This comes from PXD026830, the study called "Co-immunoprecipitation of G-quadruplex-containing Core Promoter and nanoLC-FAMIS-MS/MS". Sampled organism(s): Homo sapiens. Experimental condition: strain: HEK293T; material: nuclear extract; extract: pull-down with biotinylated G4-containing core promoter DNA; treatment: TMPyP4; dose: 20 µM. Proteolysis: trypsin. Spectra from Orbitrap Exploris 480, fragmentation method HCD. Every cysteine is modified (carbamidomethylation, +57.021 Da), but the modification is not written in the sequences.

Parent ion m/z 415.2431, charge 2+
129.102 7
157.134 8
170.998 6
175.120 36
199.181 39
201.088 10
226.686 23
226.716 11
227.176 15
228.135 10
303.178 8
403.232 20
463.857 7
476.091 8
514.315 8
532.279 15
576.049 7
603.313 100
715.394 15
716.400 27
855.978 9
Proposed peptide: LLAELDR (0.99)
Modified residues: none; Share of listed intensity explained: 68%; From protein: GTP-binding protein REM 2 (REM2, Q8IYK8); Taxon: Homo sapiens; Measured neutral mass: 828.472 Da; Residues the ladder does not order: L5-D6
Peaks accounted for:
129.102 7 unknown
157.134 8 unknown
170.998 6 unknown
175.120 36 y1+
199.181 39 a2+
201.088 10 internal AE
226.686 23 unknown
226.716 11 unknown
227.176 15 b2+
228.135 10 unknown
303.178 8 unknown
403.232 20 y3+
463.857 7 unknown
476.091 8 unknown
514.315 8 unknown
532.279 15 y4+
576.049 7 unknown
603.313 100 y5+
715.394 15 unknown
716.400 27 y6+
855.978 9 unknown